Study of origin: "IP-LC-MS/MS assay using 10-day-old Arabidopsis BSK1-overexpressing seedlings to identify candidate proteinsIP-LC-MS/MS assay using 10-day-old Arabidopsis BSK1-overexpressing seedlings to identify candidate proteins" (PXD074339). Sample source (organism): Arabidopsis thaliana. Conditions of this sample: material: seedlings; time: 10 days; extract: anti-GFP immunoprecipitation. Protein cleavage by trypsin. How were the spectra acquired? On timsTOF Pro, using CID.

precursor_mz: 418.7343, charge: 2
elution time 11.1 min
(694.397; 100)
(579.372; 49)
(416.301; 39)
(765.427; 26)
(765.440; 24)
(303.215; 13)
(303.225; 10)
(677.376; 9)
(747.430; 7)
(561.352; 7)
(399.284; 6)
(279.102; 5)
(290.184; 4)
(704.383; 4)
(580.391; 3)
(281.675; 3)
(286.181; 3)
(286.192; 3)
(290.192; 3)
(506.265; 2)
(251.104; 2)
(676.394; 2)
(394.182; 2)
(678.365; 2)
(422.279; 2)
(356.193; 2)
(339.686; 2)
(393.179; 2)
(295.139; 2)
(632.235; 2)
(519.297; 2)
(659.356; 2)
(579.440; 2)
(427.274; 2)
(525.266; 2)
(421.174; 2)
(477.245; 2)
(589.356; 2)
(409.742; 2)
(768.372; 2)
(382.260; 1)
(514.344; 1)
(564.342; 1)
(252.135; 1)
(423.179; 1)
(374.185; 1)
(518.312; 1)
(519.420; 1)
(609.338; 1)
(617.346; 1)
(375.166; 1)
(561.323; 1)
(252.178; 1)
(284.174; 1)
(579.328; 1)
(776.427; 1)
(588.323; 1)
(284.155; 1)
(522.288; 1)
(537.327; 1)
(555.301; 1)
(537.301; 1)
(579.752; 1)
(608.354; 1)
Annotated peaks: y2 +KR at 303.215; y3 +L at 416.301; y4 +Y at 579.372; y4^2+ at 290.184; y5 +D at 694.397; y6 +A at 765.427; b4 at 421.174; y2-17 at 286.192; y4-18 at 561.352; y4-17^2+ at 281.675; y5-18 at 676.394; y5-17 at 677.376; y6-18 at 747.430; a4 at 393.179
First choice: AADYLKR
Match confidence: 99%
Could also be: nothing close
Formula: C37H61N11O11 | Explained intensity: 69% | Bonds covered: 5 of 6 | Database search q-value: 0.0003 | Precursor neutral mass: 835.454 Da | Order not fixed by the main ion series: K6-R7